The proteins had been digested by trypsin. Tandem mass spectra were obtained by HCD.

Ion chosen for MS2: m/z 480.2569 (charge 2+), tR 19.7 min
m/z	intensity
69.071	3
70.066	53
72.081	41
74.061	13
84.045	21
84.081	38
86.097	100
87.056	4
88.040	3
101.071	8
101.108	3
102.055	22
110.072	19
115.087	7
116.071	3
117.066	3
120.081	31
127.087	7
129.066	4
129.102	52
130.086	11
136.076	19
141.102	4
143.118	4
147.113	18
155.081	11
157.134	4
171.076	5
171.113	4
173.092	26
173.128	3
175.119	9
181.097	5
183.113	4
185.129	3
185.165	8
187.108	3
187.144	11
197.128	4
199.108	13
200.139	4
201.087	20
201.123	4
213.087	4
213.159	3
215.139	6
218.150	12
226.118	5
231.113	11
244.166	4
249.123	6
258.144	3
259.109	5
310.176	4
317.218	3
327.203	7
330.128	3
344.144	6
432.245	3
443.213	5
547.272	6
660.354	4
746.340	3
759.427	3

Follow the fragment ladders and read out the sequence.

Precursor record: m/z 480.2569 | charge 2+ | neutral mass 958.499 Da.

y ions in order from the C-terminus, measured from water plus a proton (19.018):
y1 147.113: +128.095 = K
y2 218.150: +71.037 = A
y3 317.218: +99.068 = V
y4 432.245: +115.027 = D
y5 547.272: +115.027 = D
y6 660.354: +113.082 = L/I
y7 759.427: +99.073 = V
Spacing between the final y ion and MH+: 200.08 = a gap that may be A + E (this step gives no order)

Putting the steps together: <gap 200.08>VLDDVAK. This is not a full sequence. Read L as L or I.

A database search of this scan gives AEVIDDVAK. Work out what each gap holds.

200.08 = AE (calculated 200.080)
Calculated mass 958.497 Da; observed 958.499 Da.

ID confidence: confident
Ions assigned:
86.097 → imm L/I
129.102 → y1-H2O
72.081 → imm V
84.081 → imm K-NH3
173.092 → a2
102.055 → imm E
84.045 → imm E-H2O
201.087 → b2
147.113 → y1
218.150 → y2
130.086 → y1-NH3
344.144 → int IDD
547.272 → y5
443.213 → int VIDD
660.354 → y6
201.123 → y2-NH3
200.139 → y2-H2O
317.218 → y3
330.128 → int DDV
88.040 → imm D
759.427 → y7
432.245 → y4
101.108 → imm K